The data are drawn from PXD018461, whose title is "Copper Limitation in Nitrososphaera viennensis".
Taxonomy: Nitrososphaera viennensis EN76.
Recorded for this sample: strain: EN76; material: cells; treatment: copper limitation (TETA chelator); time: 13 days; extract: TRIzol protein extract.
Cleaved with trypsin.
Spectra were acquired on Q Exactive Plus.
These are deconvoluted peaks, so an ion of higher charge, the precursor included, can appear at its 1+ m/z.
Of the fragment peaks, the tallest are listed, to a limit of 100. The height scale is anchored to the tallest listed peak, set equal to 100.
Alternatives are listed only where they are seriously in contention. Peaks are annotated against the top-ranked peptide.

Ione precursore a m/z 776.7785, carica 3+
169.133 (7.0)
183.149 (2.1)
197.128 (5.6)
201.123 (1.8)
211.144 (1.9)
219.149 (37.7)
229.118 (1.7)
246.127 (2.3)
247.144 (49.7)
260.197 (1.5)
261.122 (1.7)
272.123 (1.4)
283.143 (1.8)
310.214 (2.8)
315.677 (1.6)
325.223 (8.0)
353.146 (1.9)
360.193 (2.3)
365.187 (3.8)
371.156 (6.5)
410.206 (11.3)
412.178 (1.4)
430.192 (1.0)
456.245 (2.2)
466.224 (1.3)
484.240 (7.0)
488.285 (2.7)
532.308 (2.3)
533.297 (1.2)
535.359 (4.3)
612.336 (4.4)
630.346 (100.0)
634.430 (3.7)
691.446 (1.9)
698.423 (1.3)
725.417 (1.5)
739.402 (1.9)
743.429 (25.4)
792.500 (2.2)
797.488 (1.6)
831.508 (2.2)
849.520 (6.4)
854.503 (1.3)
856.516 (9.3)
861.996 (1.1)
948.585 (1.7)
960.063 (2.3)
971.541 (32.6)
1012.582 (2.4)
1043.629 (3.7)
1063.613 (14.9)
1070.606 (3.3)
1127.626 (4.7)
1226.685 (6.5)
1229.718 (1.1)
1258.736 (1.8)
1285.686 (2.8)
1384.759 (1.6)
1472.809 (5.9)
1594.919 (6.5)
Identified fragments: {"y2+ +LK": 260.197, "y5+ +GSE": 533.297, "y6+ +P": 630.346, "y6++": 315.677, "y7+ +L": 743.429, "y8+ +I": 856.516, "y9+ +D": 971.541, "y10+ +V": 1070.606, "y11+ +G": 1127.626, "y13+ +GT": 1285.686, "y14+ +V": 1384.759, "y16+ +PI": 1594.919, "y17++ +K": 861.996, "y19++ +PV": 960.063, "b2+ +VF": 247.144, "b3+ +Y": 410.206, "b9+": 1043.629, "b12+ +GTG": 1258.736, "b14+ +VD": 1472.809, "y6-H2O+": 612.336, "y7-H2O+": 725.417, "a2+": 219.149, "internal-PV-CO": 169.133, "internal-PI-CO": 183.149, "internal-PV": 197.128, "internal-DI-CO": 201.123, "internal-PI": 211.144, "internal-DI": 229.118, "internal-YP": 261.122, "internal-GVD": 272.123, "internal-PIV": 310.214, "internal-PVK": 325.223, "internal-YPV": 360.193, "internal-PGSE": 371.156, "internal-PGSEL": 484.240, "internal-YPVK": 488.285, "internal-PVKPI": 535.359, "internal-PVKPIV": 634.430}
ID: VFYPVKPIVGTGVDILPGSELK - secure
Formula: C111H178N24O30 | Mass error: -0.2 ppm | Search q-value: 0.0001 | From protein: Glucose/ribitol dehydrogenase family protein (sdr-1, A0A060HH82) | Residues: 341-362 | Organism: Nitrososphaera viennensis | Measured neutral mass: 2327.314 Da | Order not fixed by the main ion series: V1-F2, P4-V5, P7-I8, G10-T11, G18-E20, L21-K22